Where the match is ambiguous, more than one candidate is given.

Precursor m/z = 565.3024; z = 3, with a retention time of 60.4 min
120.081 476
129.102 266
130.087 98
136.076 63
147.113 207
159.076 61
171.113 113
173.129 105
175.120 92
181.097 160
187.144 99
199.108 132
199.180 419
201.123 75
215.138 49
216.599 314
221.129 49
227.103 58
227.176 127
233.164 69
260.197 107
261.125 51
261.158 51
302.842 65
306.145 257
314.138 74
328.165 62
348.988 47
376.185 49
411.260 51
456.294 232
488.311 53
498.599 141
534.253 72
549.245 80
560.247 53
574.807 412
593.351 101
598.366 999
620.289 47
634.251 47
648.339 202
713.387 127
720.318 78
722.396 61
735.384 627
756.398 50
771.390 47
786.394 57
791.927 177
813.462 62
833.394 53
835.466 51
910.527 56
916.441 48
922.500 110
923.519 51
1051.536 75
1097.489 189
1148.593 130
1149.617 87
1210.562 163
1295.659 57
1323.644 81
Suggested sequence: LSPTFPESIEHPLAR (confidence 99%)
Backbone bonds with an ion: 10 of 14
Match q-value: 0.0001
From protein: RNA-binding E3 ubiquitin-protein ligase MEX3C (Mex3c, Q05A36)
Position in protein: 537-551
Precursor neutral mass: 1692.885 Da
Order not shown by the fragments: L1-S2, P3-T4, P12-A14
Peak labels: 120.08 = immonium F; 574.81 = y10^2; 456.29 = y4; 648.34 = y11^2; 498.60 = y13^3; 1148.59 = y10; 922.50 = y8; 173.13 = a2; 593.35 = y5; 175.12 = y1; 201.12 = b2; 1051.54 = y9; 722.40 = y6; 1295.66 = y11; 835.47 = y7

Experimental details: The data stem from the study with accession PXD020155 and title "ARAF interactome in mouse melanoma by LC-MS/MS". The specimen is from Mus musculus. Recorded for this sample: strain: NRAS-mutated mouse melanoma cells; material: cultured melanoma cells; medium: HAM F-12 with 10% fetal bovine serum; extract: anti-ARAF immunoprecipitation, on-bead tryptic digest. Proteins were subjected to digestion with trypsin. Tandem mass spectra were obtained on Q Exactive HF-X by means of HCD fragmentation.